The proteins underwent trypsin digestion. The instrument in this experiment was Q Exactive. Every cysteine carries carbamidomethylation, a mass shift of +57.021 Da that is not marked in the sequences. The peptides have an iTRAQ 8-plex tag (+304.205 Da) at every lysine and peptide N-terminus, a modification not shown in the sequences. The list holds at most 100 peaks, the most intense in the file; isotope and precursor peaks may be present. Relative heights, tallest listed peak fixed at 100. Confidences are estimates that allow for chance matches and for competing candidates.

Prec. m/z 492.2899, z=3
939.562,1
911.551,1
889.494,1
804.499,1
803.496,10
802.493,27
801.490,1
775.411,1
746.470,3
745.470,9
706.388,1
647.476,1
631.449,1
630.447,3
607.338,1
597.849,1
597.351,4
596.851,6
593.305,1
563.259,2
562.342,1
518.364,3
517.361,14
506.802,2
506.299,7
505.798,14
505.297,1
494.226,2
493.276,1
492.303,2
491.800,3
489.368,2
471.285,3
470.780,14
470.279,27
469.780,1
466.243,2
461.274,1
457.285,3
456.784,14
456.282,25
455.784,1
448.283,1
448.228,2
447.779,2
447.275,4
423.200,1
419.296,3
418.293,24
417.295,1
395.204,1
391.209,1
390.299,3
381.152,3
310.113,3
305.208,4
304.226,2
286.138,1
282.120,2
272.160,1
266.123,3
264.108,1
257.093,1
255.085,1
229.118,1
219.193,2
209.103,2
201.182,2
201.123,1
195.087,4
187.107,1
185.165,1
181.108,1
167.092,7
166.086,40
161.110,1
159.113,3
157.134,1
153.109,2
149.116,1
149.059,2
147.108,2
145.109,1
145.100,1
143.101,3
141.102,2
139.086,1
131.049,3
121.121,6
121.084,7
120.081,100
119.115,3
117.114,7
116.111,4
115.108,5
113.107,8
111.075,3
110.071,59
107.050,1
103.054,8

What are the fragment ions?
  166.086 y1 +F
  418.293 b1 +L
  517.361 b2 +V
  630.447 b3 +I
  745.470 b4 +D
  802.493 b5 +G
  939.562 b6 +H
  470.279 b6^2
  505.798 b7^2 +A
  562.342 b8^2 +I
  461.274 b6-H2O^2
  596.851 b9-H2O^2
  390.299 a1
  489.368 a2
  911.551 a6
  159.113 internal SV-CO
  167.092 internal GH-CO
  181.108 internal HA-CO
  187.107 internal SV
  195.087 internal GH
  201.123 internal IS
  209.103 internal HA
  229.118 internal ID
  266.123 internal GHA
  272.160 internal AIS
  286.138 internal IDG
  310.113 internal DGH
  381.152 internal DGHA
  110.071 Imm-H
  305.208 whole tag
  113.107 reporter
  115.108 reporter
  116.111 reporter
  117.114 reporter
  119.115 reporter
  121.121 reporter
  111.075 Imm-H isotope
  419.296 b1 isotope
  470.780 b6^2 isotope
  471.285 b6^2 2nd isotope
  506.299 b7^2 isotope
  506.802 b7^2 2nd isotope
  518.364 b2 isotope
  597.351 b9-H2O^2 isotope
  597.849 b9-H2O^2 2nd isotope
  631.449 b3 isotope
  746.470 b4 isotope
  803.496 b5 isotope
  804.499 b5 2nd isotope

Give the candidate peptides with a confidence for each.
LVIDGHAISVF (99%)

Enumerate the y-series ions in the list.
y1.

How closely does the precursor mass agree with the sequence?
Calculation gives m/z 492.2905, hence an error of -1.3 ppm.